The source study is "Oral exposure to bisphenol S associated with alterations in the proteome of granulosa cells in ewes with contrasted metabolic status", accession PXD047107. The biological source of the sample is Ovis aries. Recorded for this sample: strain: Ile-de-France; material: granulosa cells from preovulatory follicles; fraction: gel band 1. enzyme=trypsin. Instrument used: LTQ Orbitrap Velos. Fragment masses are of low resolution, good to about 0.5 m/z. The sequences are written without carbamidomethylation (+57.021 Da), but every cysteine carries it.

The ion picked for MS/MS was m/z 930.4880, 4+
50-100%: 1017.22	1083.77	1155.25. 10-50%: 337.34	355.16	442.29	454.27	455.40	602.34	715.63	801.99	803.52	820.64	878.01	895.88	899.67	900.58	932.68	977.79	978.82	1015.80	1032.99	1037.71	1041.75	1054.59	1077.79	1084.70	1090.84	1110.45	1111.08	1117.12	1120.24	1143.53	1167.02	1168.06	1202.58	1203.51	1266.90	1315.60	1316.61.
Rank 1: EKDVSLTAFVLIALHEAKDICEAQVNSLGPSITK plus a sodium ion in place of a proton (+21.982 Da), site not determined
Reliability: 40%
Next best: anything else, 60%
Marked peaks: b3-H2O 355.16, b4-H2O 454.27, y6 602.34, y7 715.63, y22+++ 801.99, y10 1015.80, y19++ 1041.75, y29+++ 1054.59, y20++ 1110.45, b31+++ 1120.24, y11 1143.53, y21++ 1167.02, y22++ 1202.58, y24++ 1315.60, b12 1316.61